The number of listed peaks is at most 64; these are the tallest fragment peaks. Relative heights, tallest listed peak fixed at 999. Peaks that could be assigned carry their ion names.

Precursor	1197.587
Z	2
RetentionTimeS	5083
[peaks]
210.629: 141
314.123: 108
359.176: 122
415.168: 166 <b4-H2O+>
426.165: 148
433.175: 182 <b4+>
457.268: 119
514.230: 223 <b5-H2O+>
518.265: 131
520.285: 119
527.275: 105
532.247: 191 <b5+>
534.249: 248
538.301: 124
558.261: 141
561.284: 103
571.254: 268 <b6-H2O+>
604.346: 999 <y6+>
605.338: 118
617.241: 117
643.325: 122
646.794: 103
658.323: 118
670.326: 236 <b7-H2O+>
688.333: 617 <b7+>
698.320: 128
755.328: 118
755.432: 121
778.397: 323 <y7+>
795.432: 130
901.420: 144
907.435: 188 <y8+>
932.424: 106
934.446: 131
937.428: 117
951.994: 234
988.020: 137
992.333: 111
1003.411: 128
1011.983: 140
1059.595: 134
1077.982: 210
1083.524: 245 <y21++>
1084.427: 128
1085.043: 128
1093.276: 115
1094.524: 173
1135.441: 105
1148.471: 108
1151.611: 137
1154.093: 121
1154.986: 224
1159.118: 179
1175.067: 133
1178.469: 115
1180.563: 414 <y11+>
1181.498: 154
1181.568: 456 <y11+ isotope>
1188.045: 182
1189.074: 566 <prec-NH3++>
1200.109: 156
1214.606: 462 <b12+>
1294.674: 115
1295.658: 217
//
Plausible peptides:
1. EVGM[Oxidation]VGVNEGLISSVEC[Propionamide]PFGGVK - 90%
Calculated mass: 2393.1607 Da; Share of listed intensity explained: 45%; Backbone bonds with an ion: 8 of 22; Organism: Homo sapiens; Measured neutral mass: 2393.159 Da; Peptide ends: one end was not made by the enzyme; Order not shown by the fragments: E1-V2, G3-M4, G6-V7, N8-I12, S13-V15, P18-K23

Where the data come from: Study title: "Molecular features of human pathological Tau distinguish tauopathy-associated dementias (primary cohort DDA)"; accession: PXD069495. Species of origin: Homo sapiens. Experimental condition: material: cerebral cortex; clinical group: chronic traumatic encephalopathy; extract: sarkosyl-insoluble fraction. Proteins were cut into peptides with trypsin. What were the spectra measured on? timsTOF Pro.